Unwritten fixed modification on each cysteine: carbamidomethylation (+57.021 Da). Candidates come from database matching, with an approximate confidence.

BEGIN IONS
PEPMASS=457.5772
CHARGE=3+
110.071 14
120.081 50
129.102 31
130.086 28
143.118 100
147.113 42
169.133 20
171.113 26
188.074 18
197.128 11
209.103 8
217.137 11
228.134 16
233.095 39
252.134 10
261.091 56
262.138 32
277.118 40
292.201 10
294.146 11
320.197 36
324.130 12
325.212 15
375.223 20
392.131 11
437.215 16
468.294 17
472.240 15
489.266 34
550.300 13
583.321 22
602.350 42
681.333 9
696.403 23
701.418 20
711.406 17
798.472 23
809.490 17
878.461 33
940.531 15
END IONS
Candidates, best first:
#1 AVMEMLIDHALK (prob. 0.99)
PTMs: none | Chemical formula: C60H103N15O17S2 | Calculated mass: 1369.7098 Da | Share of listed intensity explained: 38% | Bond coverage: 7 of 11
Fragment assignments:
110.071	immonium H
129.102	y_1-H2O+
130.086	y_1-NH3+
143.118	a_2+
147.113	y_1+
171.113	b_2+
324.130	int(DHA)
392.131	int(MEM)
437.215	int(IDHA)
468.294	y_4+
583.321	y_5+
696.403	y_6+
809.490	y_7+
940.531	y_8+

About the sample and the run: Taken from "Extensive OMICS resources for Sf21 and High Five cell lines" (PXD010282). The study's record names Spodoptera frugiperda and Trichoplusia ni. Sample details: strain: Sf21; material: cells; extract: tryptic peptides, high pH reversed-phase prefractionated; method: MaxQuant Andromeda peak list, HCD FTMS. The protein sample was treated with trypsin for digestion. Multiply charged fragments may be listed at their singly charged m/z, since the data were charge-deconvoluted.